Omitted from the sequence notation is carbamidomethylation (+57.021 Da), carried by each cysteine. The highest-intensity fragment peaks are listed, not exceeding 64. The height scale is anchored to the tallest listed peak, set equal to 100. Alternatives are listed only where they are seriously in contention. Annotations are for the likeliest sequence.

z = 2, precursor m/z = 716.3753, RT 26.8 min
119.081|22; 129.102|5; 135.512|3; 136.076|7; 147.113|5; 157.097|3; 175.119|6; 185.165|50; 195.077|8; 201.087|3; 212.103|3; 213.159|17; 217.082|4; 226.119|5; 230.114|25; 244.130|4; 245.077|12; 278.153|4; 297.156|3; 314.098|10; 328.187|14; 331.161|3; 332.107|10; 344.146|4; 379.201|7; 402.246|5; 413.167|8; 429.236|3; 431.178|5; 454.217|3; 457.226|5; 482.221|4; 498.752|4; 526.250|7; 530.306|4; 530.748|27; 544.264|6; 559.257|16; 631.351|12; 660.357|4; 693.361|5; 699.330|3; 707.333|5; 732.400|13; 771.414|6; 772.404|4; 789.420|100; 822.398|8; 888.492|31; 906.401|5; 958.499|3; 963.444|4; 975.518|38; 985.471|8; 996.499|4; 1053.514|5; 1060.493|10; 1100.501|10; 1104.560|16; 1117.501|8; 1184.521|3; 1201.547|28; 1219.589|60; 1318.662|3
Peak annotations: 129.102 is int VG-CO; 157.097 is int VG; 175.119 is y1+; 185.165 is a2+; 212.103 is int TQ-H2O; 213.159 is b2+; 217.082 is int ES; 226.119 is int SVG-H2O; 230.114 is int TQ; 244.130 is int SVG; 245.077 is int DE; 314.098 is int DES-H2O; 328.187 is b3+; 331.161 is int TTQ; 332.107 is int DES; 344.146 is int VDE; 402.246 is y3+; 429.236 is a4+; 431.178 is int VDES; 457.226 is b4+; 526.250 is b5-H2O+; 530.306 is y4+; 544.264 is b5+; 631.351 is y5+; 732.400 is y6+; 771.414 is y7-H2O+; 772.404 is y7-NH3+; 789.420 is y7+; 888.492 is y8+; 958.499 is y9-NH3+; 975.518 is y9+; 1104.560 is y10+; 1219.589 is y11+; 1318.662 is y12+
ID: LVDESVGTTQNLR (near certain)
Mods: none | Chemical formula: C59H102N18O23 | Calculated monoisotopic mass: 1430.7365 Da | Mass error: -0.3 ppm | Explained intensity: 68% | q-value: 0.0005 | Protein match: Collagen alpha-5(VI) chain (Col6a5, A0A0G2JTX7) | Location: 266-278 | Species: Rattus norvegicus | Measured neutral mass: 1430.736 Da | Peptide ends: one end was not made by the enzyme

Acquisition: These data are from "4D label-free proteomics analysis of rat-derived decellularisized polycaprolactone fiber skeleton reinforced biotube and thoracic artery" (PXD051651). Source species: Rattus norvegicus. The study profiles the proteins in two decellularized rat-derived scaffolds to judge their capacity to induce vascular regeneration as vascular grafts. It compares a decellularized polycaprolactone fiber skeleton reinforced biotube with decellularized thoracic artery using label-free proteomics. Decellularized scaffolds trypsin-digested; peptides separated on EASY-nLC 1000 nano-UHPLC, NSI ionization, analysed label-free (4D) on Orbitrap Exploris 480. Recorded for this sample: material: decellularized polycaprolactone fiber reinforced biotube. The proteins were cleaved with trypsin. Fragmentation technique: HCD.